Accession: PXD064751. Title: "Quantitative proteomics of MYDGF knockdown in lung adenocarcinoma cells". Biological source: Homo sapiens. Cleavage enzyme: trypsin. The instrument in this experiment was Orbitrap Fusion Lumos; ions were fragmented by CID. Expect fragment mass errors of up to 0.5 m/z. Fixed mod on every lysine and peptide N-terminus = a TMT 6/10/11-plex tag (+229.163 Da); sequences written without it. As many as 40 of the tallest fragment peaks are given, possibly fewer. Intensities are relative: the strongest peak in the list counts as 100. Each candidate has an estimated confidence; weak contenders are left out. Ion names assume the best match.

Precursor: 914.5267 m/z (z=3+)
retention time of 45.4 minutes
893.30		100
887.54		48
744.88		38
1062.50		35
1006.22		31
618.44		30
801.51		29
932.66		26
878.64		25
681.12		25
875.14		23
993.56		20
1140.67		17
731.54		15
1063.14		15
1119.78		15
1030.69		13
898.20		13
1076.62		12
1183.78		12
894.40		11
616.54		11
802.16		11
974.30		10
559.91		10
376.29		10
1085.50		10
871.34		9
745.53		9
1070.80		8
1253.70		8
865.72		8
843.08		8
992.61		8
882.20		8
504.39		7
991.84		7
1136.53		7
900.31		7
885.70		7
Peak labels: 376.29: y1, 504.39: y2, 559.91: b6 2+, 616.54: a2 or b7 2+, 618.44: y3, 681.12: b8 2+, 731.54: y4, 744.88: b9 2+, 801.51: b10 2+, 875.14: b11 2+, 878.64: y5, 887.54: b4-NH3, 932.66: b12 2+, 993.56: y6, 1006.22: b13 2+, 1062.50: b14 2+, 1119.78: b15 2+, 1140.67: y7, 1183.78: b16 2+, 1253.70: y8
Best match: GKPYLTLEQLM(ox)DFINQK
Est. probability: 0.99
Other candidates: none found
Mass error: +5.1 ppm
Bond coverage: 10 of 16
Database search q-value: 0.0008
Organism: Homo sapiens
Precursor neutral mass: 2740.558 Da
Residues whose order the peaks leave open: G1-T6, L7-E8